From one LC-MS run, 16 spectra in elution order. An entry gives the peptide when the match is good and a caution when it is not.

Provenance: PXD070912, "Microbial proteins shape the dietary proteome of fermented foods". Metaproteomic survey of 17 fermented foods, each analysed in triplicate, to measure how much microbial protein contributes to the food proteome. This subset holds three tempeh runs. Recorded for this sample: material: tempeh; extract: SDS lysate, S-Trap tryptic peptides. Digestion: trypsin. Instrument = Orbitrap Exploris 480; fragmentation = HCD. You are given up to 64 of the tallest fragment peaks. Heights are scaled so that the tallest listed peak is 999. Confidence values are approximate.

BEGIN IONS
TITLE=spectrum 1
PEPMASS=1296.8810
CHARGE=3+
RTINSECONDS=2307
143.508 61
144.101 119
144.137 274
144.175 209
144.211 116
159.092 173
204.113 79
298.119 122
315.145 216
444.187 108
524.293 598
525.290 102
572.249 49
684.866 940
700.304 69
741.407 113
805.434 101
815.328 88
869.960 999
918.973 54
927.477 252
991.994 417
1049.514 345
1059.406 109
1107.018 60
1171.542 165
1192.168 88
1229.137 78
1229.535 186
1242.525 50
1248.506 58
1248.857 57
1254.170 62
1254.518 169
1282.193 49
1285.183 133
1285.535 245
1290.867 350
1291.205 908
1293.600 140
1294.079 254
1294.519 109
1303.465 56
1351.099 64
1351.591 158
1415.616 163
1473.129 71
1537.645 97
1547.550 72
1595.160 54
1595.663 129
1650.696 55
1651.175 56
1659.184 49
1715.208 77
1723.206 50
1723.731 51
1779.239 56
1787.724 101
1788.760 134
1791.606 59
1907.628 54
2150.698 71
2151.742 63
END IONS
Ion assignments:
869.960 y(15)++
684.866 y(12)++
1291.205 parent-NH3+++
524.293 y(9)++
991.994 y(17)++
1290.867 parent-H2O+++
1049.514 y(18)++
927.477 y(16)++
315.145 b(2)
159.092 immonium W
1171.542 y(20)++
1415.616 y(24)++
1351.591 y(23)++ iso1
1293.600 y(22)++
1595.663 y(27)++ iso1
298.119 b(2)-NH3
741.407 y(13)++
1059.406 b(8)
444.187 b(3)
805.434 y(14)++
1787.724 y(30)++
1537.645 y(26)++
1192.168 y(30)+++
815.328 b(6)
1547.550 b(12)
1473.129 y(25)++
2150.698 b(17)
700.304 b(5)
1351.099 y(23)++
1107.018 y(19)++
1791.606 b(14)
1779.239 y(30)-NH3++
1303.465 b(10)
1650.696 y(28)-NH3++
918.973 y(16)-NH3++
1595.160 y(27)++
1723.206 y(29)++
572.249 b(4)
1659.184 y(28)++
Peptide: WQEQQDEDEDEDEDDEDEQIPSHP[Oxidation]PRRPSHGK
Est. probability: 20%
Runners-up: WQEQQDEDEDEDEDDEDEQIPSHPP[Oxidation]RRPSHGK, 20%; WQEQQDEDEDEDEDDEDEQIPSHPPRRP[Oxidation]SHGK, 20%; WQEQQDEDEDEDEDDEDEQIPSHPPRRPSH[Oxidation]GK, 15%
Localization is not certain.

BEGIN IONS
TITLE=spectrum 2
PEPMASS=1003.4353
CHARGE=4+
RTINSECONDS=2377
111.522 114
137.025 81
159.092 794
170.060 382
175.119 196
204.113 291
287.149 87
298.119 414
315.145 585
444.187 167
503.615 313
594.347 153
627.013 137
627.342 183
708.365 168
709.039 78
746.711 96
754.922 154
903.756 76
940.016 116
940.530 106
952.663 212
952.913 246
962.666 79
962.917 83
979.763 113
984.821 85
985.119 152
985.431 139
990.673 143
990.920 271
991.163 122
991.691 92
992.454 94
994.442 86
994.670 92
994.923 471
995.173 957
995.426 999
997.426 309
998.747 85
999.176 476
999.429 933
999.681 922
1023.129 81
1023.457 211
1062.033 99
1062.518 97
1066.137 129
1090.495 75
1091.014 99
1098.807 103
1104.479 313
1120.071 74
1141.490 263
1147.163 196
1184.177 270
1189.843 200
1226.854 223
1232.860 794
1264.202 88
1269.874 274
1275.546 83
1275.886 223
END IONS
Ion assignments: nothing assigned
Peptide: unidentified

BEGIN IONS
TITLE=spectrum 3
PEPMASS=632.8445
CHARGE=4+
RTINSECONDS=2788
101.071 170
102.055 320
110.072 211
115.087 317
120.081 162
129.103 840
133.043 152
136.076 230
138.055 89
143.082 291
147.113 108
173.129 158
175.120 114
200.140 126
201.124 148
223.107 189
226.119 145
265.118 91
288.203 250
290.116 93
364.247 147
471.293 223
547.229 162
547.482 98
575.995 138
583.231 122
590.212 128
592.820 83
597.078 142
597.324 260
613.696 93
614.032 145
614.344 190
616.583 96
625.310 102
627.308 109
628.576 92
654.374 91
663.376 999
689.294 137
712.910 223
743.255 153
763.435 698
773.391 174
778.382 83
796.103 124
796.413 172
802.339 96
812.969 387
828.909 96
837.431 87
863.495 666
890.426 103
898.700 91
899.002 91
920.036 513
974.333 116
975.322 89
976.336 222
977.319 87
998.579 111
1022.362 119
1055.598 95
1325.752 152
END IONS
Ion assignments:
663.376 y(11)++
129.103 y(1)-H2O
763.435 y(13)++
863.495 y(15)++
920.036 y(16)++
812.969 y(14)++
102.055 immonium E
115.087 a(2)
143.082 b(2)
597.324 y(21)++++ iso1
712.910 y(12)++
471.293 y(4)
101.071 immonium Q
173.129 internal TV-CO
1325.752 y(11)
201.124 internal TV
364.247 y(6)++
614.032 y(16)+++ iso1
226.119 b(3)-CH4SO
597.078 y(21)++++
575.995 y(15)+++
689.294 b(7)
147.113 y(1)
613.696 y(16)+++
290.116 b(3)
654.374 y(11)-H2O++
Peptide: AAM[Oxidation]ENGVLTVTVPKEEDKKPQVK via the M+1 peak
Est. probability: 95%
Runners-up: none close
Intensity explained: 61%

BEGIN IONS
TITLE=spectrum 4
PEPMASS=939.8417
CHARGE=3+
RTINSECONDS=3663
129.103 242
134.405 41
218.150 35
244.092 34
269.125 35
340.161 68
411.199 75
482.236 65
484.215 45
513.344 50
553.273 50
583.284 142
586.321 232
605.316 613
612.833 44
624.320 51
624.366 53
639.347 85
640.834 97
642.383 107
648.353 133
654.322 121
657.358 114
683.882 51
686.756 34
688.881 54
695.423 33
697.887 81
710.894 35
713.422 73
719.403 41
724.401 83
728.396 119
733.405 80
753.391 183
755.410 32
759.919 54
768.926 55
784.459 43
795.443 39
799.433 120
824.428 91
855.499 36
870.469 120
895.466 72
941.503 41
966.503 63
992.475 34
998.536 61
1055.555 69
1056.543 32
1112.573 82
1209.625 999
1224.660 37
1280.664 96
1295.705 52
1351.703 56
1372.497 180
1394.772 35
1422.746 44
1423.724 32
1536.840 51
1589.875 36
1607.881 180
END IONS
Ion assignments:
1209.625 y(15)
605.316 y(15)++
129.103 y(1)-H2O
586.321 y(6)
1607.881 b(19)
648.353 b(15)++
799.433 y(9)
870.469 y(10)
728.396 y(8)
657.358 y(7)
642.383 b(6)
640.834 y(16)++
1280.664 y(16)
639.347 y(7)-H2O
724.401 b(17)-H2O++
1112.573 y(14)
697.887 b(16)++
733.405 b(17)++
411.199 internal PGGGAA
1055.555 y(13)
340.161 internal PGGGA
998.536 y(12)
1351.703 y(17)
768.926 b(18)++
688.881 b(16)-H2O++
759.919 b(18)-H2O++
1295.705 b(15)
1536.840 b(18)
612.833 b(14)++
1422.746 y(18)
941.503 y(11)
795.443 b(19)-H2O++
1224.660 b(14)
1589.875 b(19)-H2O
218.150 y(2)
269.125 internal PGGG
1394.772 b(16)
Peptide: EKLATVPSGGGGAVAVAAAPGGGAAAAAPAAEAK via the M+1 peak
Est. probability: 99%
Runners-up: none close
Intensity explained: 73%

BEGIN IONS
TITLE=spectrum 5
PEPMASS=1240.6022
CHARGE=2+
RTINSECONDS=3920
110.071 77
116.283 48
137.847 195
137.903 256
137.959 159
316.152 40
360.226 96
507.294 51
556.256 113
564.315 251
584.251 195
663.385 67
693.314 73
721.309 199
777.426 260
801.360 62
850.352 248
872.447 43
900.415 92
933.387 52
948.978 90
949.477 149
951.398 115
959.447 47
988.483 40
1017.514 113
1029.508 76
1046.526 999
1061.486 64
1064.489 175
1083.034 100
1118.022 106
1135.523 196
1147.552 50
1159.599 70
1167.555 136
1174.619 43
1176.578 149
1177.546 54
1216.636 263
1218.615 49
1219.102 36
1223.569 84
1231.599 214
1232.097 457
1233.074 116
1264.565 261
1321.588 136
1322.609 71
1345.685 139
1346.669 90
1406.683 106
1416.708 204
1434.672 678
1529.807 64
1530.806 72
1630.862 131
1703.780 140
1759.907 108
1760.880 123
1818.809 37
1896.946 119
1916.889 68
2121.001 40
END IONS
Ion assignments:
1046.526 y(10)
1434.672 b(13)
1232.097 parent-NH3++
1216.636 y(12)
1264.565 b(11)
777.426 y(7)
564.315 y(5)
850.352 b(7)
1231.599 parent-H2O++
721.309 b(6)
1135.523 b(10)
584.251 b(5)
949.477 y(9)
1703.780 b(16)
1345.685 y(13)
1321.588 b(12)
1167.555 b(22)++
1630.862 y(16)
1896.946 y(18)
1017.514 y(19)++
556.256 a(5)
1759.907 y(17)
1406.683 a(13)
1118.022 b(21)++
1083.034 y(20)++
360.226 y(3)
900.415 b(17)-H2O++
948.978 y(18)++
110.071 immonium H
1029.508 y(10)-NH3
693.314 a(6)
1159.599 y(11)
1916.889 b(18)
663.385 y(6)
507.294 y(4)
1147.552 y(21)++
316.152 b(3)
2121.001 b(20)
Peptide: SVEMHHEALTEGLPGDNVGFNVK
Est. probability: 75%
Runners-up: none close

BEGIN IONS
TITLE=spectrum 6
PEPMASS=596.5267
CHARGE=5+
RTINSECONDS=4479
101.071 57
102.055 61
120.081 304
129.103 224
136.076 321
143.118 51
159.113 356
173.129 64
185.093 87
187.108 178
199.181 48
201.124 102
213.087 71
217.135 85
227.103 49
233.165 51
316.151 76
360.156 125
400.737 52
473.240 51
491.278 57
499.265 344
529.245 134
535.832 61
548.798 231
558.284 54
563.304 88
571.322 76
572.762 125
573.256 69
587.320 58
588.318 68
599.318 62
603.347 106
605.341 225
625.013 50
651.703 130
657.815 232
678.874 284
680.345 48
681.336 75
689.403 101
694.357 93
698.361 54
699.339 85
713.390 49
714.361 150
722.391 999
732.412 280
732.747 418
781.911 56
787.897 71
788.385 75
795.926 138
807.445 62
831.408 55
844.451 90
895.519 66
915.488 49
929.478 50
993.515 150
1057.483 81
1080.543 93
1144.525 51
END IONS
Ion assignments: nothing assigned
Peptide: no reliable match

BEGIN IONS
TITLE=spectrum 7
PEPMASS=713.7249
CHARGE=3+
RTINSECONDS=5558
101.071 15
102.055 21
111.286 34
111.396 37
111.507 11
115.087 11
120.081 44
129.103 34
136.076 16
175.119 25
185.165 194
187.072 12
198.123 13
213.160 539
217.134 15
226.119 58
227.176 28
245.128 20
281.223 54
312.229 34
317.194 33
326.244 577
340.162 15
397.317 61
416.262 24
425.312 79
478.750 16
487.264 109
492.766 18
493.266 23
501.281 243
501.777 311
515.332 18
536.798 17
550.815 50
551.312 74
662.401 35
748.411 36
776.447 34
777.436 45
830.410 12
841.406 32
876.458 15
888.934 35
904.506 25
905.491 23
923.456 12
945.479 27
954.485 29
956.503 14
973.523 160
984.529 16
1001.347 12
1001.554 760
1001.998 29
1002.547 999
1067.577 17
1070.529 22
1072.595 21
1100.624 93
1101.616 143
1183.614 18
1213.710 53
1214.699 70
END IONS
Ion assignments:
973.523 y(9)
487.264 y(9)++
120.081 immonium F
748.411 y(7)
317.194 y(3)
841.406 b(8)
954.485 b(9)
175.119 y(1)
416.262 y(4)
1072.595 y(10)
102.055 immonium E
536.798 y(10)++
1067.577 b(10)
478.750 y(9)-NH3++
101.071 immonium Q
956.503 y(9)-NH3
187.072 b(2)
Peptide: GELQEGQVLIVPQNFAVAAR
Est. probability: 90%
Runners-up: none close
Intensity explained: 11%

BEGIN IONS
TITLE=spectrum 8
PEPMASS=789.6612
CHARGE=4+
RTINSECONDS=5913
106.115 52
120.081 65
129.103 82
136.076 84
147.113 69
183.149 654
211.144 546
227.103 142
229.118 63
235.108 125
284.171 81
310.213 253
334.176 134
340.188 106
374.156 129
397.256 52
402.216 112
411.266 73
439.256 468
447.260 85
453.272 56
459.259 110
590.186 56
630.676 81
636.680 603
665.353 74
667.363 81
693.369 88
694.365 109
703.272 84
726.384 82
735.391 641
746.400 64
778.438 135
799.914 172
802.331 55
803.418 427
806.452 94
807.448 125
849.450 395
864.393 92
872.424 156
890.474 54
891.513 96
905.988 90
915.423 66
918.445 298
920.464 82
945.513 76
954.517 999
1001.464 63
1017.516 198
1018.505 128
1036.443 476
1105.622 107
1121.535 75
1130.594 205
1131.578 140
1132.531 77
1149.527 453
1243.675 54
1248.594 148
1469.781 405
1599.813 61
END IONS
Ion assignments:
954.517 y(17)++
183.149 internal PI-CO
735.391 y(13)++
636.680 y(17)+++
211.144 internal PI
1036.443 b(9)
439.256 internal PIVE
1149.527 b(10)
803.418 y(7)
1469.781 y(13)
849.450 y(15)++
918.445 y(8)
310.213 internal LVP
1130.594 y(10)
1017.516 y(9)
799.914 y(14)++
1248.594 b(11)
227.103 internal EP
334.176 b(3)
235.108 b(2)
402.216 y(7)++
340.188 internal PEI
864.393 b(7)
905.988 y(16)++
447.260 b(4)
136.076 immonium Y
129.103 y(1)-H2O
726.384 y(13)-H2O++
667.363 internal PEILVD
284.171 y(2)
945.513 y(17)-H2O++
1121.535 a(10)
665.353 internal PIVEPE
147.113 y(1)
746.400 y(6)
229.118 internal VE
453.272 internal PEIL
1243.675 y(11)
397.256 y(3)
Peptide: YAVIC[Carbamidomethyl]QEN[Deamidated]GLVPIVEPEILVDGPHDIHK
Est. probability: 95%
Runners-up: none close
Intensity explained: 80%

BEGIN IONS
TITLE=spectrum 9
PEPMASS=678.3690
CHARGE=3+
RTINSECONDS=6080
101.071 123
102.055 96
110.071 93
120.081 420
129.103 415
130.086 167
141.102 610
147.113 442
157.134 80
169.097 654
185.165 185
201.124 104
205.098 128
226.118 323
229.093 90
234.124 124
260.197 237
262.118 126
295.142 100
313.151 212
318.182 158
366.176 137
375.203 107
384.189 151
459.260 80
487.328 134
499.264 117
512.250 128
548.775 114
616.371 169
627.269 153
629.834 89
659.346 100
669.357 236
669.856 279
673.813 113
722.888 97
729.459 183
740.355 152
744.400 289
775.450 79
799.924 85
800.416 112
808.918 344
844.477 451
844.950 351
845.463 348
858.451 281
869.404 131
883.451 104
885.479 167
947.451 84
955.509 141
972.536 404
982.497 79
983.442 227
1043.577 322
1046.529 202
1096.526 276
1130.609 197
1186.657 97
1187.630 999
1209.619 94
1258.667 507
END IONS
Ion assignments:
147.113 y(1)
120.081 immonium F
129.103 y(1)-H2O
808.918 y(15)++
744.400 y(14)++
858.451 y(16)++
130.086 y(1)-NH3
885.479 y(8)
318.182 b(3)
205.098 b(2)
101.071 immonium Q
800.416 y(15)-NH3++
659.346 y(12)++
102.055 immonium E
110.071 immonium H
Peptide: FGIVEGLMTTVHSITATQK
Est. probability: 85%
Runners-up: none close
Intensity explained: 24%

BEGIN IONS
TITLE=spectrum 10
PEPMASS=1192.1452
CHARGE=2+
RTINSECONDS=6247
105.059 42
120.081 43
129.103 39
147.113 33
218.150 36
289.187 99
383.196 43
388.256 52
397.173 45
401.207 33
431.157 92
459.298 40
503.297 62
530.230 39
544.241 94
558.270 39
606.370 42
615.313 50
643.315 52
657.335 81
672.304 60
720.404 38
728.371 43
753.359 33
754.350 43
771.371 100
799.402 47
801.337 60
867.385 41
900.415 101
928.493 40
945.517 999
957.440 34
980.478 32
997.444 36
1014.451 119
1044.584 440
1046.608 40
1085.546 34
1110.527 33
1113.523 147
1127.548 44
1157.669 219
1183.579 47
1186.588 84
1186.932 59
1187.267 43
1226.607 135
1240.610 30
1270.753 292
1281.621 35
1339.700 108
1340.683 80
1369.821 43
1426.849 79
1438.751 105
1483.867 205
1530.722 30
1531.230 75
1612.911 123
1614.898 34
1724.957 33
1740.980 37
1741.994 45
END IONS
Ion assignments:
945.517 y(9)
1044.584 y(10)
1270.753 y(12)
1157.669 y(11)
1483.867 y(15)
1113.523 b(11)
1226.607 b(12)
1612.911 y(16)
1014.451 b(10)
1339.700 b(13)
1438.751 b(14)
900.415 b(8)
771.371 b(7)
289.187 y(3)
431.157 internal FD[Dehydrated]GE
657.335 internal PQNFAV
1426.849 y(14)
388.256 y(4)
643.315 b(6)
615.313 a(6)
397.173 internal D[Dehydrated]GEL
1741.994 y(17) iso1
754.350 b(7)-NH3
1369.821 y(13)
120.081 immonium F
606.370 y(6)
459.298 y(5)
928.493 y(9)-NH3
530.230 b(5)
558.270 internal PQNFA
129.103 y(1)-H2O
720.404 y(7)
1740.980 y(17)
218.150 y(2)
957.440 b(9)
147.113 y(1)
753.359 b(7)-H2O
Peptide: VFD[Dehydrated]GELQEGGVLIVPQNFAVAAK
Est. probability: 50%
Runners-up: VFDGE[Dehydrated]LQEGGVLIVPQNFAVAAK, 35%
Localization is not certain.

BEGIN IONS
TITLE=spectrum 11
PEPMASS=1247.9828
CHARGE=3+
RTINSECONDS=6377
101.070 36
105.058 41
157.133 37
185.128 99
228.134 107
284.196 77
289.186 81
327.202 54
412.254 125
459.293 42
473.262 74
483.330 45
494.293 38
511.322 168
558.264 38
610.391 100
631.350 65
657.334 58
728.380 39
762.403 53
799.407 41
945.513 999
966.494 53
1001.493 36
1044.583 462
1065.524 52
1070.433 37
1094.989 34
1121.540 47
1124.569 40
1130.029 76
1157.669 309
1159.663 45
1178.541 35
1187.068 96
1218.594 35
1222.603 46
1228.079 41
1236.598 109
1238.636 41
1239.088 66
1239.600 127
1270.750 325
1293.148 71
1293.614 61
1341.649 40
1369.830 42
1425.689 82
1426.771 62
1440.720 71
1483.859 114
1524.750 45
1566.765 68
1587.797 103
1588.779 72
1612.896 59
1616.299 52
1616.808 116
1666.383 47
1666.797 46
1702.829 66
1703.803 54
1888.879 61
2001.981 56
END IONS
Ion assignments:
945.513 y(9)
1044.583 y(10)
1270.750 y(12)
1157.669 y(11)
511.322 b(5)
412.254 b(4)
1616.808 y(30)++ iso1
1483.859 y(15)
1236.598 b(23)++
228.134 internal VQ
1587.797 b(14)
610.391 b(6)
185.128 b(2)
1187.068 b(22)++
289.186 y(3)
284.196 b(3)
1130.029 b(20)++
473.262 y(9)++
1440.720 b(13)
1293.148 b(24)++
1566.765 y(29)++
1702.829 b(15)
1888.879 b(17)
1612.896 y(16)
657.334 internal PQNFAV
2001.981 b(18)
327.202 internal VQV
1065.524 b(19)++
1616.299 y(30)++
1121.540 b(20)-NH3++
483.330 a(5)
459.293 y(5)
1369.830 y(13)
1228.079 b(23)-NH3++
1341.649 b(12)
558.264 internal PQNFA
494.293 b(5)-NH3
157.133 a(2)
1001.493 b(18)++
101.070 immonium Q
1178.541 b(22)-NH3++
Peptide: ALVQVVNC[Carbamidomethyl]N[Deamidated]GERVFDGELQEGGVLIVPQNFAVAAK
Est. probability: 80%
Runners-up: ALVQVVN[Deamidated]C[Carbamidomethyl]NGERVFDGELQEGGVLIVPQNFAVAAK, 15%
Localization is not certain.

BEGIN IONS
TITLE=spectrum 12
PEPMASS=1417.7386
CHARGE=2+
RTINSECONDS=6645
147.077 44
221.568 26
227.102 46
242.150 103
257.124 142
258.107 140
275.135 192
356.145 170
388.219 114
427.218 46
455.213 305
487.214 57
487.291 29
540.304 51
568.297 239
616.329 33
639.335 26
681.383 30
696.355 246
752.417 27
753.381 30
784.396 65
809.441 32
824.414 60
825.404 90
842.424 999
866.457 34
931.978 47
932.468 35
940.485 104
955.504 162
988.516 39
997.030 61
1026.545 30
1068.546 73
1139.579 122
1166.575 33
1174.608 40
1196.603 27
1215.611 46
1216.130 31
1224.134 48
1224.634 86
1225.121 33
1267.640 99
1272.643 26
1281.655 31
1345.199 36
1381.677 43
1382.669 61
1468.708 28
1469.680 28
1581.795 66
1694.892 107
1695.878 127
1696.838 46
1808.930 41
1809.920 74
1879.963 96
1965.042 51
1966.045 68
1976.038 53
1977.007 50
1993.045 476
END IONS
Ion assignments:
842.424 y(7)
1993.045 b(20)
455.213 internal PEEV
696.355 internal PEEVIQ
568.297 internal PEEVI
275.135 y(2)
356.145 internal PEE
955.504 y(8)
257.124 y(2)-H2O
258.107 y(2)-NH3
1695.878 y(16)
1139.579 b(11)
388.219 y(3)
1694.892 b(17)
940.485 b(19)++
242.150 internal IQ
1267.640 b(13)
1879.963 b(19)
825.404 y(7)-NH3
1224.634 b(24)++ iso1
1809.920 b(18) iso1
1068.546 b(10)
1966.045 a(20) iso1
1581.795 b(16)
784.396 b(7)
997.030 b(20)++
1382.669 b(14) iso1
824.414 y(7)-H2O
1976.038 b(20)-NH3
1965.042 a(20)
1977.007 y(19)-NH3
1224.134 b(24)++
931.978 b(19)-NH3++
227.102 internal PE
1215.611 b(24)-NH3++
147.077 y(1)
1381.677 b(14)
1808.930 b(18)
1174.608 b(23)++
988.516 b(20)-NH3++
616.329 y(5)
1026.545 y(9)
487.291 y(4)
1468.708 b(15)
1196.603 b(12)
Peptide: TNDRPSIGNLAGANSLLNALPEEVIQQ
Est. probability: 99%
Runners-up: none close
Intensity explained: 89%

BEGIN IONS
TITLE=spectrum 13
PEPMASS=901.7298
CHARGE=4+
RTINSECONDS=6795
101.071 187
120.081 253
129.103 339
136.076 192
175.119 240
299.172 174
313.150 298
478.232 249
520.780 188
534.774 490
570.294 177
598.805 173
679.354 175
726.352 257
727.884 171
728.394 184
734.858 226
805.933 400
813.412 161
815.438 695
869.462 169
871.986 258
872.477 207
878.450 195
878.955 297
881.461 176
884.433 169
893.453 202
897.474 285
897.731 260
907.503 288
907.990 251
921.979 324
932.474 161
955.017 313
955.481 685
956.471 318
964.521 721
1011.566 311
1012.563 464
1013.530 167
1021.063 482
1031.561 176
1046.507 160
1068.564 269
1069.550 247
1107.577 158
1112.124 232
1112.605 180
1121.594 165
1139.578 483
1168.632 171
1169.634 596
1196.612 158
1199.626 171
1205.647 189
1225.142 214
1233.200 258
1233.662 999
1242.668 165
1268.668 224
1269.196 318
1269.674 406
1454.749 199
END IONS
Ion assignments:
964.521 y(16)++
815.438 y(13)++
534.774 b(10)++
1139.578 b(11)
1021.063 y(17)++
907.503 y(15)++
897.474 parent-NH3++++
897.731 parent-NH3++++ iso1
871.986 y(14)++
120.081 immonium F
478.232 b(9)++
175.119 y(1)
1112.124 y(19)++
101.071 immonium Q
570.294 b(11)++
299.172 internal NLA
598.805 b(12)++
1196.612 b(12)
Peptide: TNDRPSIGNLAGANS[Dehydrated]LLNALPEEVIQQTFNLRR
Est. probability: 35%
Runners-up: none close

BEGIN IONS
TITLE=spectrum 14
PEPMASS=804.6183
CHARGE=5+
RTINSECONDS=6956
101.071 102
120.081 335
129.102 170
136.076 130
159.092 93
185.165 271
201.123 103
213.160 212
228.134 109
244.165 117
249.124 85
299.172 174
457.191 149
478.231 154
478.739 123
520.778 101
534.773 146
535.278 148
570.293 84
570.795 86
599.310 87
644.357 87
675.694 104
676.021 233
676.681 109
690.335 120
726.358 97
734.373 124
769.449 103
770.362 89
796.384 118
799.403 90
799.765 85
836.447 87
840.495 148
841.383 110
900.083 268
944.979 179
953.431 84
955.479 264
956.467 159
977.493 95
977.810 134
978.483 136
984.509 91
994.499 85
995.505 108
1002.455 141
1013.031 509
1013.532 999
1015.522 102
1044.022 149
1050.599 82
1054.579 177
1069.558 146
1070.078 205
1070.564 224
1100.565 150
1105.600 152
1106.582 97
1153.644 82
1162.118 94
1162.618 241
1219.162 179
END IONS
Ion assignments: nothing assigned
Peptide: none found

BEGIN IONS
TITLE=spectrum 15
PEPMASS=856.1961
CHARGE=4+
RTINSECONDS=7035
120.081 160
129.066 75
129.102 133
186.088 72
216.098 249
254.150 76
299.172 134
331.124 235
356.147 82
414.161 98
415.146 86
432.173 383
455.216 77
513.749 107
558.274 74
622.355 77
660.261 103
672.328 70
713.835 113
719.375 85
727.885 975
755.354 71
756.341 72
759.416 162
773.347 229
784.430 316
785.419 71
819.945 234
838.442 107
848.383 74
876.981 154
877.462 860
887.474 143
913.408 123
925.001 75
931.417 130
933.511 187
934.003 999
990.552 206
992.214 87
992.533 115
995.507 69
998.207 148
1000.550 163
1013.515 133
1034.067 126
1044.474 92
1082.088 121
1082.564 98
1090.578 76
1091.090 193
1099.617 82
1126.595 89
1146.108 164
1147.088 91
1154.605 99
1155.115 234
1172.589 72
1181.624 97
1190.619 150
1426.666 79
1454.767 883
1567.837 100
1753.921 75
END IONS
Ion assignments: nothing assigned
Peptide: unassigned

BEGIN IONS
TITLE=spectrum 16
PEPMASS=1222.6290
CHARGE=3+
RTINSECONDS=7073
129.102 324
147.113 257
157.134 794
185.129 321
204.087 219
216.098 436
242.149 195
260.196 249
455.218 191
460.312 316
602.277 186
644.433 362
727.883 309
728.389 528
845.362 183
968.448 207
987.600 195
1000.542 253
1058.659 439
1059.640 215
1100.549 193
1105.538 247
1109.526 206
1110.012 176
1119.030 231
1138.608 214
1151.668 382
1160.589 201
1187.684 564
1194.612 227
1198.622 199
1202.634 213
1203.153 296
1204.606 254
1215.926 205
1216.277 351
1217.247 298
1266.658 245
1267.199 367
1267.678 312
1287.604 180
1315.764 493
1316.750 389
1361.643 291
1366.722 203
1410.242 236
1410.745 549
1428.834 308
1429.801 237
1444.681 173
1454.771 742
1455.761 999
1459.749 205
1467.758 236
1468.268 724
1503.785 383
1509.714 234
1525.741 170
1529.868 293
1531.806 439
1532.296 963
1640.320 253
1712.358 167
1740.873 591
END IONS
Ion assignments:
1532.296 y(28)++
157.134 a(2)
1468.268 y(26)++
1740.873 y(33)++
1187.684 y(11)
1410.745 y(25)++
1315.764 y(12)
1058.659 y(10)
1503.785 y(27)++
644.433 y(6)
1216.277 parent-H2O+++
129.102 y(1)-H2O
185.129 b(2)
460.312 y(4)
1428.834 y(13)
1203.153 y(21)++
1529.868 y(14)
147.113 y(1)
1640.320 y(30)++
260.196 y(2)
1119.030 b(22)++
1194.612 y(21)-NH3++
1138.608 y(20)++
1459.749 y(26)-NH3++
987.600 y(9)
242.149 b(3)
455.218 b(6)-H2O
602.277 b(7)
845.362 b(10)
1110.012 b(22)-H2O++
1712.358 y(32)++
Peptide: AIGSGSEGADSSLQEQFN[Deamidated]KDLTLQEAETIALSILK via the M+1 peak
Est. probability: 55%
Runners-up: AIGSGSEGADSSLQEQ[Deamidated]FNKDLTLQEAETIALSILK via the M+1 peak, 15%; AIGSGSEGADSSLQEQFNKDLTLQEAETIALSILK via the M+2 peak, 10%; AIGSGSEGADSSLQ[Deamidated]EQFNKDLTLQEAETIALSILK via the M+1 peak, 5%
Either deamidation, or the instrument picked a heavier isotope.